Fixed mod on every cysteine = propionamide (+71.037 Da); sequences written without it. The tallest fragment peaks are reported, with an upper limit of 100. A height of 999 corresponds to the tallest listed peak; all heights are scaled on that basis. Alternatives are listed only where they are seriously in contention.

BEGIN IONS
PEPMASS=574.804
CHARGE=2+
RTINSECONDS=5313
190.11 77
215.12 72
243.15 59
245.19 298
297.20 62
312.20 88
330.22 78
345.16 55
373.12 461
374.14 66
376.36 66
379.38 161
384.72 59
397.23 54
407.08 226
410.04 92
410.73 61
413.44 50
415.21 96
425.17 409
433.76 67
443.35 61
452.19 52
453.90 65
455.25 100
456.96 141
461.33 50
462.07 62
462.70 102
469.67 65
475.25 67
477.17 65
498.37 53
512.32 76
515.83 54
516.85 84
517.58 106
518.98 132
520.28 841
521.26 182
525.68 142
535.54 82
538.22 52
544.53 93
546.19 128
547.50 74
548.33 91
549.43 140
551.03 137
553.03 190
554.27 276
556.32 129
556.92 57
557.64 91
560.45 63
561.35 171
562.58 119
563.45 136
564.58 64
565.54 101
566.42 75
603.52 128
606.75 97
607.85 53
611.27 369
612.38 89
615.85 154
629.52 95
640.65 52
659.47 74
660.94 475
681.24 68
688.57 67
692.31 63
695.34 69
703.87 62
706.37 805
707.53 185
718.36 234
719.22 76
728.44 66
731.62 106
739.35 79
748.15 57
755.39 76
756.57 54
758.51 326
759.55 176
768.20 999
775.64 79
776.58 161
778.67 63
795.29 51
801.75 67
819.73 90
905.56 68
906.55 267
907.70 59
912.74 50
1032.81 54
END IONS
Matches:
- EISLWFKPE: 99%
Calculated mass: 1147.5914 Da
Matched intensity: 34%
Bonds covered: 6 of 8
Species: Homo sapiens
Termini: one end was not made by the enzyme
Order not fixed by the main ion series: E1-I2, P8-E9
Annotated peaks: a2 at 215.12 | b2 at 243.15 | y2 at 245.19 | b3-18 at 312.20 | b3 at 330.22 | y3 at 373.12 | y3 iso1 at 374.14 | b4 at 443.35 | y4 at 520.28 | y4 iso1 at 521.26 | b5-18 at 611.27 | b5-18 iso1 at 612.38 | y5 at 706.37 | y5 iso1 at 707.53 | b6-18 at 758.51 | b6-18 iso1 at 759.55 | b6 at 776.58 | y7 at 906.55 | y7 iso1 at 907.70

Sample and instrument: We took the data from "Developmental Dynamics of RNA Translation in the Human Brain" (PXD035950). The sample originates from Homo sapiens. Sample conditions: material: neurons. Digestion protease: trypsin. How were the spectra acquired? On LTQ Orbitrap Velos, using CID. Fragment m/z values are accurate only to about 0.5.